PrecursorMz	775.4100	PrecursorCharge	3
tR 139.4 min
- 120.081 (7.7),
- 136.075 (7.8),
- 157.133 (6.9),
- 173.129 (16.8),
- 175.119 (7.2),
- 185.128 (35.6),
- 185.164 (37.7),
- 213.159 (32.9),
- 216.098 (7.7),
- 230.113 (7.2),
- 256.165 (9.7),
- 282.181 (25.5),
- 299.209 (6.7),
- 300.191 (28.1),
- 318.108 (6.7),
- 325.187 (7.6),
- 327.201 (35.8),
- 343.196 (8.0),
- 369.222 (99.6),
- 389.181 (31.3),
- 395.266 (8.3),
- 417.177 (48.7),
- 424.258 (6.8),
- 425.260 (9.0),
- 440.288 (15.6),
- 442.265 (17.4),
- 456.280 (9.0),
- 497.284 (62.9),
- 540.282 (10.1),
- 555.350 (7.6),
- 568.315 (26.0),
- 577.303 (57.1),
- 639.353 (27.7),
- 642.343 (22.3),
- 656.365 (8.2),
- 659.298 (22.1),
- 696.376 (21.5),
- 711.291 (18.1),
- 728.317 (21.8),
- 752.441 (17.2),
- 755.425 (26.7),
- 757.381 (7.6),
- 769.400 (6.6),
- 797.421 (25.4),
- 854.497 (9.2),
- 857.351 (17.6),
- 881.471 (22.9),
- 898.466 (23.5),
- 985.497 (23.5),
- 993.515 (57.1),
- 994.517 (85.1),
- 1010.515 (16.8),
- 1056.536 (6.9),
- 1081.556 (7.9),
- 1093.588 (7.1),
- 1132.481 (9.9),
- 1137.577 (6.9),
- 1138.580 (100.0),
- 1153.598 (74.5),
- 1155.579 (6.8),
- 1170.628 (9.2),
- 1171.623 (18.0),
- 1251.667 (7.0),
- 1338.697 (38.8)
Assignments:
175.12,y1 +R
369.22,y3 +PP
497.28,y5 +GA
568.32,y6 +A
696.38,y7 +Q
797.42,y8 +T
898.47,y9 +T
985.50,y10 +S
1056.54,y11 +A
1153.60,y12 +P
577.30,y12 2+
185.13,b2 +LA
256.17,b3 +A
327.20,b4 +A
440.29,b5 +I
656.37,b7 +SE
755.43,b8 +V
854.50,b9 +V
1171.62,b12 +SQ[+0.9840]T
1251.67,b13-NH3
157.13,a2
299.21,a4
769.40,parent-H2O 3+
230.11,int(TQ)
343.20,int(AAIS)
Ranking:
  LAAAISEVVSQ[+0.9840]TPASTTQAGAPPR 0.60
  LAAAISEVVSQTPASTTQAGAPPR selected as M+1 0.35
The extra dalton could be deamidation or an isotope peak.
Protein's organism: Homo sapiens
Neutral mass: 2323.208 Da

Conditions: In terms of species, the sample is from Homo sapiens. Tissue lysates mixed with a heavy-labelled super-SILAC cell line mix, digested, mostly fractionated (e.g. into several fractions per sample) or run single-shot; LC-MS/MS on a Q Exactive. For digestion, trypsin was used. Fragmented by HCD.